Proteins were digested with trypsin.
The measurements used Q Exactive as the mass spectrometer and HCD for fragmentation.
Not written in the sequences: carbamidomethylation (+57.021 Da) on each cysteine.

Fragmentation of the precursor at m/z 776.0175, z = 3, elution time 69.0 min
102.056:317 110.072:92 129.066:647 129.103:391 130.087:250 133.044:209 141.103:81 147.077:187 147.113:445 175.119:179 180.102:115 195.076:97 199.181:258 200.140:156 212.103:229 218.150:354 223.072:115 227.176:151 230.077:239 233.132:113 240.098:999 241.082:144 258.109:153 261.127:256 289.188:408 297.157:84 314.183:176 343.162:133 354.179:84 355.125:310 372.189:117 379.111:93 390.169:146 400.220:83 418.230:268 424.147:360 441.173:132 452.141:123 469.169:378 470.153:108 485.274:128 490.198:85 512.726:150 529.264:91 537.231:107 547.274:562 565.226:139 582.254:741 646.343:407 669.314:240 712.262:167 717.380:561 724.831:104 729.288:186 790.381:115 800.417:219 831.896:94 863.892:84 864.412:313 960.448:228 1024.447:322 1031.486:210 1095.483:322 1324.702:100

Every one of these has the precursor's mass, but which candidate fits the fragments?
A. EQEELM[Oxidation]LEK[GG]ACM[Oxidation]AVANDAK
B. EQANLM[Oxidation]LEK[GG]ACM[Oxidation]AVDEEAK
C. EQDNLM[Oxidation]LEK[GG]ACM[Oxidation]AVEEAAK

(C)
b and y ion matches: 3 for A, 3 for B and 15 for C.

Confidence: confident, 99%
Fragment assignments: a1+ = 102.056, y1-H2O+ = 129.103, y1-NH3+ = 130.087, immonium C(cam) = 133.044, y1+ = 147.113, y2-H2O+ = 200.140, y2+ = 218.150, DN internal = 230.077, LM[Oxidation]-CO internal = 233.132, b2-H2O+ = 240.098, b2-NH3+ = 241.082, b2+ = 258.109, LM[Oxidation] internal = 261.127, y3+ = 289.188, K[GG]A internal = 314.183, DNL internal = 343.162, EK[GG]-H2O internal = 354.179, b3-H2O+ = 355.125, EK[GG] internal = 372.189, ACM[Oxidation] internal = 379.111, M[Oxidation]LE internal = 390.169, y4-H2O+ = 400.220, y4+ = 418.230, b4-H2O+ = 469.169, b4-NH3+ = 470.153, LEK[GG] internal = 485.274, DNLM[Oxidation] internal = 490.198, y9++ = 512.726, y5-H2O+ = 529.264, y5+ = 547.274, b5-H2O+ = 582.254, y6+ = 646.343, y11++ = 669.314, y7+ = 717.380, y12-H2O++ = 724.831, b6-H2O+ = 729.288, y13++ = 790.381, y8-CH4SO+ = 800.417, y14-CH4SO++ = 831.896, y14++ = 863.892, y8+ = 864.412, y9-CH4SO+ = 960.448, y9+ = 1024.447, y10-CH4SO+ = 1031.486, y10+ = 1095.483